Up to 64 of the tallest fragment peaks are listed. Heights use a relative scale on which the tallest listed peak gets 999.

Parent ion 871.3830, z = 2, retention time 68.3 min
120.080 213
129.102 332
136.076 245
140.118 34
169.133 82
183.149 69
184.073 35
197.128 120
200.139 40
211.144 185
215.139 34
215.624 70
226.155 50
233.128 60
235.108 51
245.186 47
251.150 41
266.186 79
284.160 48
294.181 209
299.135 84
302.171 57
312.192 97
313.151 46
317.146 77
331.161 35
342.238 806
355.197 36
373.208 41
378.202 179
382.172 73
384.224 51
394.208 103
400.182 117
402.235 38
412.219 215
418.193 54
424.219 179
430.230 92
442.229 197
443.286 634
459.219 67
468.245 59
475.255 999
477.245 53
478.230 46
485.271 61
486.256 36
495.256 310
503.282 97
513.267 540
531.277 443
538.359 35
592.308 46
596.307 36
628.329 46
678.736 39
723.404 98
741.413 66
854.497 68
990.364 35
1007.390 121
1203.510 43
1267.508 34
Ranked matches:
  YAYGQYNM(ox)PYPPVY (90%)
Chemical formula: C84H108N16O23S | Explained intensity: 20% | Source protein: Programmed cell death 6-interacting protein (PDCD6IP, Q8WUM4) | Protein's organism: Homo sapiens
Explained peaks:
y3	378.202
y4	475.255
b2	235.108
b8	1007.390
b10	1267.508
b8-NH3	990.364
b10-CH4SO	1203.510
immonium Y	136.076

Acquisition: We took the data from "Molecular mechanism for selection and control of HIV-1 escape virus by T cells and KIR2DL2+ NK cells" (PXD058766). The study covers Homo sapiens and Human immunodeficiency virus 1. Sample details: strain: CD4.221-C*12:02; material: B lymphoblastoid cells; treatment: HIV-1 NL4-3 PolV472A infection; genotype: virus Pol V472A mutant; time: 3 days post infection; extract: HLA class I peptides (W6/32 immunoprecipitation); fraction: even fraction pool. Digestion protocol: none (no protease). Instrument of acquisition: Q Exactive HF.